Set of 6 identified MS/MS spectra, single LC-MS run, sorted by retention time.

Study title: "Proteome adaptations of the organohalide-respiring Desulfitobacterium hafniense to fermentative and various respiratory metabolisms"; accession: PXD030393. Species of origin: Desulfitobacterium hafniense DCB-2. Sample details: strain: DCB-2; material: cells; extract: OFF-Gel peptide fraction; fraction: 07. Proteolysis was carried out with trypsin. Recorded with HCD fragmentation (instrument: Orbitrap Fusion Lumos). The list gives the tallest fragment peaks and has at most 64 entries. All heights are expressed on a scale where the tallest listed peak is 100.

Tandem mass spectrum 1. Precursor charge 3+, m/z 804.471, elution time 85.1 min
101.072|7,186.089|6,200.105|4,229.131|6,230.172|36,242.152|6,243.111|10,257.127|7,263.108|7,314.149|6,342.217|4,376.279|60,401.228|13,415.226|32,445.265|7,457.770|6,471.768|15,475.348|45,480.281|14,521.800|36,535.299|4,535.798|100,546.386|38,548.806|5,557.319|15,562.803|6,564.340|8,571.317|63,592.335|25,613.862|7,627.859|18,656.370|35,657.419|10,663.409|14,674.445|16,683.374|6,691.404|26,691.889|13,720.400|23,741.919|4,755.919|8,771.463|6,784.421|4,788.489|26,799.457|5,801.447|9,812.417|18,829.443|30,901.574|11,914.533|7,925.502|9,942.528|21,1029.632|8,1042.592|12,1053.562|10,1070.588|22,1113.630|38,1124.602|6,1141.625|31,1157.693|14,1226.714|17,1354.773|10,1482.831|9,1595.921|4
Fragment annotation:
* 376.279 = y1
* 475.348 = y2
* 546.386 = y3
* 674.445 = y4
* 788.489 = y5
* 901.574 = y6
* 1029.632 = y8
* 1157.693 = y10
* 829.443 = b6
* 415.226 = b6++
* 942.528 = b7
* 471.768 = b7++
* 1070.588 = b8
* 535.798 = b8++
* 1141.625 = b9
* 571.317 = b9++
* 627.859 = b10++
* 656.370 = b11++
* 691.889 = b12++
* 720.400 = b13++
* 755.919 = b14++
* 657.419 = y4-NH3
* 771.463 = y5-NH3
* 683.374 = b5-NH3
* 812.417 = b6-NH3
* 925.502 = b7-NH3
* 1053.562 = b8-NH3
* 1124.602 = b9-NH3
* 562.803 = b9-NH3++
* 801.447 = a6
* 914.533 = a7
* 1042.592 = a8
* 1113.630 = a9
* 186.089 = int(GGA)
* 200.105 = int(QA)
* 242.152 = int(LQ)
* 243.111 = int(NQ)
* 257.127 = int(GAGA)
* 314.149 = int(NQA)
* 101.072 = imm(Q)
* 230.172 = tag ion
First choice: (+229.16)-ERGGAELQAIGAGALNQAVK(+229.16)
Estimated probability: 98%
Calculated mass: 2410.3698 Da
Taxon: Desulfitobacterium hafniense

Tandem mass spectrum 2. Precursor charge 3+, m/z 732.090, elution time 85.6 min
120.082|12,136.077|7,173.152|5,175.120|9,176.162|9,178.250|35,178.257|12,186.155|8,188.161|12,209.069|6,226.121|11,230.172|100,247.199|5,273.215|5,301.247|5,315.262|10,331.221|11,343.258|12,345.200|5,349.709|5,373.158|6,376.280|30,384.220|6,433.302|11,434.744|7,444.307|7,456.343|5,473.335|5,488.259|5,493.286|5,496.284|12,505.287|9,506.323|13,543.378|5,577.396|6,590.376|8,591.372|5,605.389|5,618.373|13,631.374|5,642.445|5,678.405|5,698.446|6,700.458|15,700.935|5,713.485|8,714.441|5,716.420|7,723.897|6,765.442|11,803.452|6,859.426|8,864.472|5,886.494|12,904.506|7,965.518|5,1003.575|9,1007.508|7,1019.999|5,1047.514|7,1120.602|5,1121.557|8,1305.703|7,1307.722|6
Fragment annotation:
* 376.280 = y1
* 433.302 = y2
* 591.372 = y4
* 678.405 = y5
* 864.472 = y7
* 965.518 = y8
* 343.258 = b1
* 716.420 = b5
* 803.452 = b6
* 904.506 = b7
* 1003.575 = b8
* 886.494 = b7-H2O
* 315.262 = a1
* 230.172 = tag ion
First choice: (+229.16)-IANSTSTVLITGESGTGK(+229.16)
Estimated probability: 99%
Calculated mass: 2193.2258 Da
Taxon: Desulfitobacterium hafniense

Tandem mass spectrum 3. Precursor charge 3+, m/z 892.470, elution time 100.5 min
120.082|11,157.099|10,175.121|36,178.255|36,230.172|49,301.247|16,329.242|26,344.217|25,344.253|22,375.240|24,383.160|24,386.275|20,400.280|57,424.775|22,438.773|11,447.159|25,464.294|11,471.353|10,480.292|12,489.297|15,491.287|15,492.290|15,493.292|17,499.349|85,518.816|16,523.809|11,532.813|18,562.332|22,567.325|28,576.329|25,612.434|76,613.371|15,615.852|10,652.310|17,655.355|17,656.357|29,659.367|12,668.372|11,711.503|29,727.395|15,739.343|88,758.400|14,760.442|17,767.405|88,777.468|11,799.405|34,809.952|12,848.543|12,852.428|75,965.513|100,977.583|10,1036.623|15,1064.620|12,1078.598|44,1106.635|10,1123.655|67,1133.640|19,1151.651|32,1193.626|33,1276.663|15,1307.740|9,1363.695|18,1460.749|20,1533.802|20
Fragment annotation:
* 175.121 = y1
* 652.310 = y5
* 739.343 = y6
* 852.428 = y7
* 965.513 = y8
* 1078.598 = y9
* 1193.626 = y10
* 386.275 = b1
* 777.468 = b4
* 438.773 = b5++
* 977.583 = b6
* 489.297 = b6++
* 1064.620 = b7
* 532.813 = b7++
* 1151.651 = b8
* 576.329 = b8++
* 668.372 = b10++
* 799.405 = b12++
* 1276.663 = y11-CH4SO
* 1363.695 = y12-CH4SO
* 1460.749 = y13-CH4SO
* 613.371 = b3-NH3
* 760.442 = b4-NH3
* 480.292 = b6-H2O++
* 523.809 = b7-H2O++
* 1133.640 = b8-H2O
* 567.325 = b8-H2O++
* 615.852 = b9-H2O++
* 659.367 = b10-H2O++
* 1533.802 = b12-CH4SO
* 1036.623 = a7
* 1123.655 = a8
* 447.159 = int(PSM(+15.99)D)
* 120.082 = imm(F)
* 230.172 = tag ion
First choice: (+229.16)-RPFFVTSSPSM(+15.99)DILISSNFER
Estimated probability: 99%
Calculated mass: 2674.3628 Da
Taxon: Desulfitobacterium hafniense

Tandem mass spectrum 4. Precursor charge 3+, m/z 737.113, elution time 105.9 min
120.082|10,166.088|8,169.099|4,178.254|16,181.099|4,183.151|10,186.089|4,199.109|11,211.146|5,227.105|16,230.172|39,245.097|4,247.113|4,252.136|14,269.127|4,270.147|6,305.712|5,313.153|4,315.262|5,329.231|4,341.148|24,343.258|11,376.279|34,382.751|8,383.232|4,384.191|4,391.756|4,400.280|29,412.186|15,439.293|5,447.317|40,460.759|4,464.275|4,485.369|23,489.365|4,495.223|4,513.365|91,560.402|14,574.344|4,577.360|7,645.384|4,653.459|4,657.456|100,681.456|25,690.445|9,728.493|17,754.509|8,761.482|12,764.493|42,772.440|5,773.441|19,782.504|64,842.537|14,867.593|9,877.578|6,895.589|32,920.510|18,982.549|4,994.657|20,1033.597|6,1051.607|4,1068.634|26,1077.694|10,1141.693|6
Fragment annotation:
* 376.279 = y1
* 447.317 = y2
* 560.402 = y3
* 657.456 = y4
* 329.231 = y4++
* 728.493 = y5
* 842.537 = y6
* 1068.634 = y8
* 343.258 = b1
* 400.280 = b2
* 513.365 = b3
* 681.456 = b5
* 782.504 = b6
* 895.589 = b7
* 994.657 = b8
* 1141.693 = b9
* 1051.607 = y8-NH3
* 764.493 = b6-H2O
* 877.578 = b7-H2O
* 1077.694 = b9-CH4SO
* 315.262 = a1
* 485.369 = a3
* 653.459 = a5
* 754.509 = a6
* 867.593 = a7
* 169.099 = int(PA)
* 183.151 = int(IP-CO)
* 186.089 = int(NA)
* 199.109 = int(PE-CO)
* 211.146 = int(IP)
* 227.105 = int(PE)
* 245.097 = int(M(+15.99)P)
* 247.113 = int(VM(+15.99))
* 252.136 = int(PAT-H2O)
* 270.147 = int(PAT)
* 341.148 = int(PEN)
* 383.232 = int(IPAT)
* 412.186 = int(PENA)
* 230.172 = tag ion
First choice: (+229.16)-IGIPATIVM(+15.99)PENAPLAK(+229.16)
Estimated probability: 99%
Calculated mass: 2208.2958 Da
Taxon: Desulfitobacterium hafniense

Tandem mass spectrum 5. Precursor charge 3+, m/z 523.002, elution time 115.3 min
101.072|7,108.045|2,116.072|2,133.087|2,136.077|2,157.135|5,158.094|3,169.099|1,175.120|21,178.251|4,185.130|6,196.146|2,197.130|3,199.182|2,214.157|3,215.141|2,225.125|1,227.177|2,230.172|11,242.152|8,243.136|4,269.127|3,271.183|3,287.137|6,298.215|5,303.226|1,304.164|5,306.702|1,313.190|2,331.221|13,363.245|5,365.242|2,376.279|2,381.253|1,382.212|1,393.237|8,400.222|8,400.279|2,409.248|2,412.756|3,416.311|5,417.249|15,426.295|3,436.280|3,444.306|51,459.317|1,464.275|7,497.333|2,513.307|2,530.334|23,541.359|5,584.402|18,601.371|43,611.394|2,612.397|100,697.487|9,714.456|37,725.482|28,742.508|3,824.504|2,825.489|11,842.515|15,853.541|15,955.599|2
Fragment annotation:
* 175.120 = y1
* 304.164 = y2
* 417.249 = y3
* 530.334 = y4
* 601.371 = y5
* 714.456 = y6
* 842.515 = y7
* 955.599 = y8
* 331.221 = b1
* 444.306 = b2
* 541.359 = b3
* 612.397 = b4
* 725.482 = b5
* 853.541 = b6
* 158.094 = y1-NH3
* 287.137 = y2-NH3
* 400.222 = y3-NH3
* 513.307 = y4-NH3
* 824.504 = y7-H2O
* 825.489 = y7-NH3
* 412.756 = y7-H2O++
* 426.295 = b2-H2O
* 303.226 = a1
* 416.311 = a2
* 584.402 = a4
* 697.487 = a5
* 157.135 = int(AL-CO)
* 169.099 = int(PA)
* 185.130 = int(AL)
* 199.182 = int(IL-CO)
* 214.157 = int(LQ-CO)
* 215.141 = int(LE-CO)
* 225.125 = int(LE-H2O)
* 227.177 = int(IL)
* 242.152 = int(LQ)
* 243.136 = int(LE)
* 298.215 = int(LAI)
* 313.190 = int(ALQ)
* 101.072 = imm(Q)
* 230.172 = tag ion
First choice: (+229.16)-TLPALQLAILER
Estimated probability: 99%
Calculated mass: 1565.9708 Da
Taxon: Desulfitobacterium hafniense

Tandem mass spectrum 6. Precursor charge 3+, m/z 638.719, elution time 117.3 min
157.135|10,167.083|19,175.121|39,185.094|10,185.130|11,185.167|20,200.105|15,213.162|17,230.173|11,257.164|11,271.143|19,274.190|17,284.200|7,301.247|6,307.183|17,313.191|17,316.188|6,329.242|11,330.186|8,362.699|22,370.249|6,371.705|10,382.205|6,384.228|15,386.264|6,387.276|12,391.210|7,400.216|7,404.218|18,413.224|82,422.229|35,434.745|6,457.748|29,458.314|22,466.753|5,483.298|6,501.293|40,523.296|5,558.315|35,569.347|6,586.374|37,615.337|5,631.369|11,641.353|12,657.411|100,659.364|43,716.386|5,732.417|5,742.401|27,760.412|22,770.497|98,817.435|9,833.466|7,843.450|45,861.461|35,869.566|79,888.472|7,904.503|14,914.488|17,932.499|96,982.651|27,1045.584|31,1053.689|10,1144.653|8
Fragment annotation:
* 175.121 = y1
* 274.190 = y2
* 387.276 = y3
* 458.314 = y4
* 586.374 = y5
* 657.411 = y6
* 770.497 = y7
* 869.566 = y8
* 982.651 = y9
* 1053.689 = y10
* 329.242 = b1
* 386.264 = b2
* 501.293 = b3
* 558.315 = b4
* 659.364 = b5
* 760.412 = b6
* 861.461 = b7
* 932.499 = b8
* 1045.584 = b9
* 1144.653 = b10
* 257.164 = y2-NH3
* 370.249 = y3-NH3
* 569.347 = y5-NH3
* 641.353 = b5-H2O
* 742.401 = b6-H2O
* 843.450 = b7-H2O
* 914.488 = b8-H2O
* 301.247 = a1
* 631.369 = a5
* 732.417 = a6
* 833.466 = a7
* 904.503 = a8
* 157.135 = int(AI-CO)
* 185.130 = int(AI)
* 185.167 = int(IV-CO)
* 200.105 = int(AQ)
* 213.162 = int(IV)
* 271.143 = int(AQA)
* 284.200 = int(AIV)
* 313.191 = int(LAQ)
* 384.228 = int(LAQA)
* 230.173 = tag ion
First choice: (+229.16)-VGDGTTTAIVLAQALVR
Estimated probability: 99%
Calculated mass: 1913.1149 Da
Taxon: Desulfitobacterium hafniense